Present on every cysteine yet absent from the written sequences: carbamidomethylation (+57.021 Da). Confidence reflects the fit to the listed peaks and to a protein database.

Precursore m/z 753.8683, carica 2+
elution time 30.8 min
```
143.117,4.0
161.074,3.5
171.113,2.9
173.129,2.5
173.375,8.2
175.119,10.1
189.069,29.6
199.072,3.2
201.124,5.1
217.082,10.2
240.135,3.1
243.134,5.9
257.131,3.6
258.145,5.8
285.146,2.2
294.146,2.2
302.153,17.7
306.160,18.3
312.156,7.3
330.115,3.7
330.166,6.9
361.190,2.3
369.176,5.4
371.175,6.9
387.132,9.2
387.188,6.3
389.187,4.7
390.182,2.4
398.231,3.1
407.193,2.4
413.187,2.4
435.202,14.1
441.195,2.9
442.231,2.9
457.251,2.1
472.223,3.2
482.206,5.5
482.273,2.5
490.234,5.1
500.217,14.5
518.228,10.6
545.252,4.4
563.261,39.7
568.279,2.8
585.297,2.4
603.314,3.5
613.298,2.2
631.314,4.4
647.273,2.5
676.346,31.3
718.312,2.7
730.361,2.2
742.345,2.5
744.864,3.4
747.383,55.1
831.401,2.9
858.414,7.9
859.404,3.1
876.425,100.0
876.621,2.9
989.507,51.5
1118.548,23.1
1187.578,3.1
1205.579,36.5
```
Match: MGLSEIEAIQEMR 99%
PTMs: none; Formula: C62H107N17O22S2; Calculated mass: 1505.7218 Da; Mass error: +0.2 ppm; Bond coverage: 11 of 12; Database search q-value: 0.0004; Residues the ladder does not order: M1-G2
Marked peaks:
143.12	int(GL-CO)
161.07	a2
171.11	int(GL)
173.13	int(LS-CO)
175.12	y1
189.07	b2
199.07	int(SE-H2O)
201.12	int(LS)
217.08	int(SE)
240.14	int(GLS-H2O)
243.13	int(EI)
258.15	int(GLS)
302.15	b3
306.16	y2
312.16	int(LSE-H2O)
330.17	int(LSE)
361.19	a4
371.18	b4-H2O
387.19	int(GLSE)
389.19	b4
435.20	y3
442.23	int(EAIQ)
490.23	a5
500.22	b5-H2O
518.23	b5
545.25	y4-H2O
563.26	y4
603.31	a6
613.30	b6-H2O
631.31	b6
676.35	y5
730.36	y6-NH3
742.35	b7-H2O
744.86	prec-H2O++
747.38	y6
858.41	y7-H2O
859.40	y7-NH3
876.43	y7
989.51	y8
1118.55	y9
1187.58	y10-H2O
1205.58	y10

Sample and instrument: The proteins were cleaved with trypsin. Which instrument and fragmentation? LTQ Orbitrap Velos and HCD.